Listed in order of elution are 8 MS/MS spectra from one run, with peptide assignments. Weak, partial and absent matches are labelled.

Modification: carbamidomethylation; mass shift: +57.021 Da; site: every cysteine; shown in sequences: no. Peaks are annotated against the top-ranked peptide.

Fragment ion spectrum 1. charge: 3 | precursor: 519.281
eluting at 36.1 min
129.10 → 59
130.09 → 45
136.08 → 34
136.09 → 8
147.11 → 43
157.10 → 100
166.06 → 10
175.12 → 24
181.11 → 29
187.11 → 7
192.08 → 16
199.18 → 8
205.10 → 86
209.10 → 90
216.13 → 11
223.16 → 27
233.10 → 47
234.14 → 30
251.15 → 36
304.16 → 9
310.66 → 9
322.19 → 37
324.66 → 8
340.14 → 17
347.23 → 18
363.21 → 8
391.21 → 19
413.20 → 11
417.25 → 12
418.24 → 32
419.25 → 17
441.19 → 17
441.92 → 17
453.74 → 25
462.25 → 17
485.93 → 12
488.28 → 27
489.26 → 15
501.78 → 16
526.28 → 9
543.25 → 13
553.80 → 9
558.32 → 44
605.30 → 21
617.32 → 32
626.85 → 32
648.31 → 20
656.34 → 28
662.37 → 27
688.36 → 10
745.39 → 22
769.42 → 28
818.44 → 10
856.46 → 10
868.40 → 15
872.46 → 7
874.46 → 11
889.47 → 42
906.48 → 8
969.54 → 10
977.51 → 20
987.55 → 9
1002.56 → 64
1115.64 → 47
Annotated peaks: 129.10: y1-H2O+; 130.09: y1-NH3+; 147.11: y1+; 205.10: a2+; 216.13: y2-H2O+; 233.10: b2+; 234.14: y2+; 322.19: int AHL; 340.14: int MAH; 347.23: y3+; 413.20: a4+; 418.24: y11+++; 441.19: b4+; 441.92: y12+++; 501.78: y9++; 558.32: y10++; 605.30: b11++; 626.85: y11++; 662.37: y12++; 818.44: y7+; 889.47: y8+; 1002.56: y9+; 1115.64: y10+
Best hit: TMAHLLAAREDLSK, probability 0.99
Molecular formula: C66H114N20O21S | Share of listed intensity explained: 48% | Protein match: Protein FAM98B (FAM98B, Q52LJ0)

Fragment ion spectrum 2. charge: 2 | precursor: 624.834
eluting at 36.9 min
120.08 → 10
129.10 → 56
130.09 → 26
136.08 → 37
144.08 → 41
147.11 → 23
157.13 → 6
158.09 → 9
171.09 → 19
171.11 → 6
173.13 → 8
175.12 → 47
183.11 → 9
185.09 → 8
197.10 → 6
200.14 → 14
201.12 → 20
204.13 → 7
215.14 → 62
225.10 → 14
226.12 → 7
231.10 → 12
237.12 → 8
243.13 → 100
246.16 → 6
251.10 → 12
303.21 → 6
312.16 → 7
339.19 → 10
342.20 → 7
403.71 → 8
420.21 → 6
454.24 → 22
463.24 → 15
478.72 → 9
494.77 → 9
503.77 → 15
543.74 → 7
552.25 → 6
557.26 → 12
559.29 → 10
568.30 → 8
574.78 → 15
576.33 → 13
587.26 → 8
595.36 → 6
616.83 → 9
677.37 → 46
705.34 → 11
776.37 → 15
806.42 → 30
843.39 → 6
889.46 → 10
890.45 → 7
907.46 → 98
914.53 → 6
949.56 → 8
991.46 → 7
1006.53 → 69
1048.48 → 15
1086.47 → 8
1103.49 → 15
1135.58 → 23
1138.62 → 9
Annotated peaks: 158.09: y1-NH3+; 173.13: int VT-CO; 175.12: y1+; 183.11: int VT-H2O; 201.12: int VT; 215.14: a2+; 231.10: int TE; 243.13: b2+; 303.21: y2+; 339.19: y5++; 342.20: b3+; 403.71: y6++; 454.24: y7++; 463.24: y3+; 494.77: y8-H2O++; 503.77: y8++; 559.29: y9-H2O++; 568.30: y9++; 576.33: y4+; 677.37: y5+; 806.42: y6+; 889.46: y7-H2O+; 890.45: y7-NH3+; 907.46: y7+; 1006.53: y8+; 1135.58: y9+
Best hit: IEVTETICKR, probability 0.99
Molecular formula: C52H93N15O18S | Share of listed intensity explained: 58% | Protein match: Protein canopy homolog 3 (CNPY3, Q9BT09)

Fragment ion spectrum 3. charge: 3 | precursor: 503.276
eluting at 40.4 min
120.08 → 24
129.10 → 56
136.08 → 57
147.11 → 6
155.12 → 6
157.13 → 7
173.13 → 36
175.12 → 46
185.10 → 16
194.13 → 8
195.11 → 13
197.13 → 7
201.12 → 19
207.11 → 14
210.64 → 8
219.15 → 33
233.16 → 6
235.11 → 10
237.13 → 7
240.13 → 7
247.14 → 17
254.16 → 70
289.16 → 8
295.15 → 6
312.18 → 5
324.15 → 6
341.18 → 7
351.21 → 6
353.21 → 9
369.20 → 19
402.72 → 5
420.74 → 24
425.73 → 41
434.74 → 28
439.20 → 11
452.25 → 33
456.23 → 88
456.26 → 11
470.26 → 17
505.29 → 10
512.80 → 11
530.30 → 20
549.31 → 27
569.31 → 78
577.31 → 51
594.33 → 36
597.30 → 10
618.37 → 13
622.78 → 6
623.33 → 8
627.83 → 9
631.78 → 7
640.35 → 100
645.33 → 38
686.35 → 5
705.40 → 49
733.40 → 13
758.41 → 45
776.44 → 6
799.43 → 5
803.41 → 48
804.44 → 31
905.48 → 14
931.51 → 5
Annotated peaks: 136.08: imm. Y; 173.13: int LS-CO; 175.12: y1+; 185.10: y3++; 195.11: int PP; 201.12: int LS; 207.11: int YA-CO; 235.11: int YA; 237.13: b2-NH3+; 254.16: b2+; 289.16: b5++; 295.15: y2-NH3+; 312.18: y2+; 324.15: int PPE; 351.21: b3+; 353.21: b6++; 369.20: y3+; 425.73: b7-H2O++; 434.74: b7++; 439.20: y4-NH3+; 452.25: int PPEK; 456.23: y4+; 470.26: b8++; 549.31: a5+; 569.31: y5+; 577.31: b5+; 623.33: y6-NH3+; 627.83: y11++; 640.35: y6+; 686.35: int PPEKYA; 705.40: b6+; 803.41: y7+; 931.51: y8+
Best hit: PRPPEKYALSGHR, probability 0.99
Molecular formula: C67H106N22O18 | Share of listed intensity explained: 66% | Protein match: Platelet-activating factor acetylhydrolase IB subunit beta (PAFAH1B1, P43034)

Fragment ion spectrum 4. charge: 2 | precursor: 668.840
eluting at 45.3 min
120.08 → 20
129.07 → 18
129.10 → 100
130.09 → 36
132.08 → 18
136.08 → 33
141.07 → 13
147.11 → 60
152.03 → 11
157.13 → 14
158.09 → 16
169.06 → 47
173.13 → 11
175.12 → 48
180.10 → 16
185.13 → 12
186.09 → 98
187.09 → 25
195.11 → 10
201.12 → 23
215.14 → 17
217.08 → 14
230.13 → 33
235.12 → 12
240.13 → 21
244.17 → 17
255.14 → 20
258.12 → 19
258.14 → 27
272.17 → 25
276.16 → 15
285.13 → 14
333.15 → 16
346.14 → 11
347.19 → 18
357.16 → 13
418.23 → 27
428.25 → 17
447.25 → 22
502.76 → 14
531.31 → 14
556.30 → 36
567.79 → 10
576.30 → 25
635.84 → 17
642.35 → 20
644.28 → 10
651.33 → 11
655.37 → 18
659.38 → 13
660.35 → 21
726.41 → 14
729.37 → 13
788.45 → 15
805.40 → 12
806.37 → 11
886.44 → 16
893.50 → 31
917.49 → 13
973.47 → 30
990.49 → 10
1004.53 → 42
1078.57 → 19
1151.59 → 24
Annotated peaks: 120.08: imm. F; 129.10: y1-H2O+; 130.09: y1-NH3+; 147.11: y1+; 157.13: int LA-CO; 158.09: a2+; 169.06: b2-NH3+; 185.13: int LA; 186.09: b2+; 217.08: int SE; 258.14: y2-H2O+; 276.16: y2+; 333.15: b3+; 347.19: y3+; 418.23: y4+; 502.76: y9++; 531.31: y5+; 576.30: y10++; 642.35: y6-H2O+; 660.35: y6+; 788.45: y7+; 806.37: b7+; 917.49: y8+; 973.47: b9-NH3+; 990.49: b9+; 1004.53: y9+; 1151.59: y10+
Best hit: GQFSEKELAAEK, probability 0.99
Molecular formula: C58H93N15O21 | Share of listed intensity explained: 53% | Protein match: Biliverdin reductase A (BLVRA, P53004)

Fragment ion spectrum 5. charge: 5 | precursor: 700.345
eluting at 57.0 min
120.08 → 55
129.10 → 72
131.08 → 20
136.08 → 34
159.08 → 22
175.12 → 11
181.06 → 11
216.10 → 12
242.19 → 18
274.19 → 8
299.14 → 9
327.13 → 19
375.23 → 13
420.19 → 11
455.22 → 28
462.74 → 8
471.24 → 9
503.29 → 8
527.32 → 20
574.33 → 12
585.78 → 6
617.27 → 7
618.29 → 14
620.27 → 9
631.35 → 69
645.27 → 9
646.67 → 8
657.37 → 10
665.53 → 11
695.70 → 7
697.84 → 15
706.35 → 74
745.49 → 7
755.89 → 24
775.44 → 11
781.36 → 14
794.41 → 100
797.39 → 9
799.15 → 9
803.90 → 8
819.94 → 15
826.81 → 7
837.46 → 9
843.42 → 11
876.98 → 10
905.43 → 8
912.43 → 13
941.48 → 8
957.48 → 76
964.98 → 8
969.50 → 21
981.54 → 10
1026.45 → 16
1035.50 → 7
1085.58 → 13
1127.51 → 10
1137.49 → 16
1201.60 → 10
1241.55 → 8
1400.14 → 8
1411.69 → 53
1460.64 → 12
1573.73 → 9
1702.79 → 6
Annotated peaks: 120.08: imm. F; 131.08: a2+; 136.08: imm. Y; 159.08: b2+; 175.12: y1+; 216.10: int SQ; 242.19: int LK; 274.19: y2+; 327.13: int PND; 375.23: y3+; 420.19: int YGAQ; 455.22: int PNDK; 471.24: y12+++; 503.29: y4+; 574.33: y5+; 618.29: int PNDKY; 631.35: y6+; 646.67: y17+++; 695.70: y18+++; 697.84: y12-NH3++; 706.35: y12++; 755.89: y13++; 781.36: int PNDKYY; 794.41: y7+; 819.94: y14++; 957.48: y8+; 969.50: y17++; 1035.50: b18-NH3++; 1085.58: y9+; 1411.69: y12+
Best hit: ASQN[Deamidated]SFRIEYDTFGELKVPNDKYYGAQTVR, probability 0.60; else ASQ[Deamidated]NSFRIEYDTFGELKVPNDKYYGAQTVR, probability 0.35
Localization is not certain.
Protein match: Fumarate hydratase, mitochondrial (FH, P07954)

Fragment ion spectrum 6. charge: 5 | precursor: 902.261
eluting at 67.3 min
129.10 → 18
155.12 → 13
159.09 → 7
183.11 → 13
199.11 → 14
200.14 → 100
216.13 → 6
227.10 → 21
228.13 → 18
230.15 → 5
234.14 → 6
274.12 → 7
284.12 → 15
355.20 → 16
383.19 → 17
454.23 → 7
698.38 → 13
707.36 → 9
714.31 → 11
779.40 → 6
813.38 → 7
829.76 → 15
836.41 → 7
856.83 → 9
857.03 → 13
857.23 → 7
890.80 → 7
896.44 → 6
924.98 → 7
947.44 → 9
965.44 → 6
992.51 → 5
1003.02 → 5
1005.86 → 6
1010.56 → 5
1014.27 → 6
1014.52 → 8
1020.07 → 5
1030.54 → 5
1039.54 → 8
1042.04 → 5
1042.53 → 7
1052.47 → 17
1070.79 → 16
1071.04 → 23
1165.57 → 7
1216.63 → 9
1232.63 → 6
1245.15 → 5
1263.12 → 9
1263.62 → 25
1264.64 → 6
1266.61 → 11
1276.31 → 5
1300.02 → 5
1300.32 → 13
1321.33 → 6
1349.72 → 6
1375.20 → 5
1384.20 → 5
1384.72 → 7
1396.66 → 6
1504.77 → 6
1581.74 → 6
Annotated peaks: 159.09: imm. W; 200.14: a2+; 216.13: y2-H2O+; 228.13: b2+; 234.14: y2+; 284.12: int PEG; 355.20: int KEP; 383.19: int PEGV; 454.23: b4+; 707.36: y6+; 836.41: y7+; 896.44: y15++; 947.44: y8-H2O+; 965.44: y8+; 1052.47: y9+; 1165.57: y10+; 1263.12: y21++; 1263.62: y21++ isotope; 1266.61: y11+; 1349.72: b24-NH3++; 1375.20: y23-NH3++; 1504.77: y25++; 1581.74: y13+
Best hit: NLPEGVAMEVTKTQLEQLPEHIKEPIWETLSEEKEESKS via the M+1 peak, probability 0.90
Molecular formula: C197H317N49O69S | Share of listed intensity explained: 47% | Protein match: Small ribosomal subunit protein uS10m (MRPS10, P82664)

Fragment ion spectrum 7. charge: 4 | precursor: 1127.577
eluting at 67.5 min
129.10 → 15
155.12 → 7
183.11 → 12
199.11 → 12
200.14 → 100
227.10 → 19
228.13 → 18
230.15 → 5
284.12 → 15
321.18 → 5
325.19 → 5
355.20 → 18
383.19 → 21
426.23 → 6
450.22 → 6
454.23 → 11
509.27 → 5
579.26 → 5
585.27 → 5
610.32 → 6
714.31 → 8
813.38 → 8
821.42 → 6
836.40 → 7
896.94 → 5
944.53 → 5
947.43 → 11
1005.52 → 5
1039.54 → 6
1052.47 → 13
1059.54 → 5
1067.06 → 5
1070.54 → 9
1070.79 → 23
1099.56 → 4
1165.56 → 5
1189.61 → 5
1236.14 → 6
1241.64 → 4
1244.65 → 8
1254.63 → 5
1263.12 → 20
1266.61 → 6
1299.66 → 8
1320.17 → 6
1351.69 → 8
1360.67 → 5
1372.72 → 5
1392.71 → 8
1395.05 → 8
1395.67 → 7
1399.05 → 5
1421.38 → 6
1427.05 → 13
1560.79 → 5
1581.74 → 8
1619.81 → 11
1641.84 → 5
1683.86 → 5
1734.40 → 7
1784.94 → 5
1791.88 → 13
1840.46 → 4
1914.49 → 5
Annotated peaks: 199.11: int PE-CO; 200.14: a2+; 227.10: int PE; 228.13: b2+; 230.15: int TK; 284.12: int PEG; 321.18: y3+; 325.19: b3+; 355.20: int KEP; 383.19: int PEGV; 426.23: a4+; 450.22: y4+; 454.23: b4+; 579.26: y5+; 585.27: int PEGVAM; 610.32: b6+; 836.40: y7+; 947.43: y8-H2O+; 1052.47: y9+; 1070.54: y37++++; 1070.79: y37++++ isotope; 1165.56: y10+; 1254.63: y21-NH3++; 1263.12: y21++; 1266.61: y11+; 1299.66: y33+++; 1351.69: y35+++; 1427.05: y37+++; 1581.74: y13+; 1791.88: y15+
Best hit: NLPEGVAMEVTKTQLEQLPEHIKEPIWETLSEEKEESKS via the M+1 peak, probability 0.65; else NLPEGVAMEVTKTQ[Deamidated]LEQLPEHIKEPIWETLSEEKEESKS, probability 0.10; else NLPEGVAMEVTKTQLEQ[Deamidated]LPEHIKEPIWETLSEEKEESKS, probability 0.10
Protein match: Small ribosomal subunit protein uS10m (MRPS10, P82664)

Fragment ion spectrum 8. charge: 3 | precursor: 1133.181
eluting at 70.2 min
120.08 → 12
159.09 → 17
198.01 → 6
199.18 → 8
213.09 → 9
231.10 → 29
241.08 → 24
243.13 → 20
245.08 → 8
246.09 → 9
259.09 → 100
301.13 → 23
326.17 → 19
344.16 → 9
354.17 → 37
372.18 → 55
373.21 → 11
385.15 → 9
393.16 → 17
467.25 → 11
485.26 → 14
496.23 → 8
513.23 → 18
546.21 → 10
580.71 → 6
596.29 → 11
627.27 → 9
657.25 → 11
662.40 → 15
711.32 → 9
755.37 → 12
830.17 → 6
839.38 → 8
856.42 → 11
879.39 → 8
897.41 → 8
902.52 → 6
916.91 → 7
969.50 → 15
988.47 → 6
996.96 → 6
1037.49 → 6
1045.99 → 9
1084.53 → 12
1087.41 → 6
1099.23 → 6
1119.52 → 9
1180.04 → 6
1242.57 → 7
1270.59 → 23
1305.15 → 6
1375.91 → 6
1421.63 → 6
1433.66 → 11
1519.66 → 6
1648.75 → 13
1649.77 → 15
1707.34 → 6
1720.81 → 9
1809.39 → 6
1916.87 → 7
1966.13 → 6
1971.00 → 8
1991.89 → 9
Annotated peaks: 120.08: imm. F; 159.09: imm. W; 231.10: a2+; 241.08: b2-H2O+; 243.13: y2-H2O+; 245.08: int ED; 246.09: int NM; 259.09: b2+; 301.13: int NW; 344.16: int GSQA; 354.17: b3-H2O+; 372.18: b3+; 393.16: int NMF; 467.25: b4-H2O+; 485.26: b4+; 513.23: y4+; 546.21: int NWNM; 596.29: b5-H2O+; 627.27: y5+; 711.32: b6-NH3+; 755.37: y6+; 839.38: y7-NH3+; 856.42: y7+; 897.41: b7-NH3+; 969.50: y8+; 1037.49: y19-NH3++; 1045.99: y19++; 1084.53: y9+; 1119.52: y20++; 1270.59: y11+; 1433.66: y12+; 1648.75: y14+; 1916.87: y17-H2O+; 1991.89: y18+
Best hit: EEILENWNMFVGSQATNYGEDLTKNHDEL via the M+1 peak, probability 0.60; else EEILEN[Deamidated]WNMFVGSQATNYGEDLTKNHDEL, probability 0.20; else EEILENWN[Deamidated]MFVGSQATNYGEDLTKNHDEL, probability 0.15
Protein match: Reticulocalbin-1 (RCN1, Q15293)

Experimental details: The origin of the sample is Homo sapiens. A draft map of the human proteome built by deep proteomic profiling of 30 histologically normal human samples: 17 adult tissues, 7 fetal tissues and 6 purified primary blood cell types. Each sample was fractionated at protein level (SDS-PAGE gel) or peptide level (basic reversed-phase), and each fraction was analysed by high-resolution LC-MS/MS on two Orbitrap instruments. The sample: clinical group: histologically normal; time: fetal; material: ovary; extract: basic reversed-phase peptide fractionation; method: basic reversed-phase fractionation, LTQ Orbitrap Elite; fraction: 21. Fragmentation technique: HCD.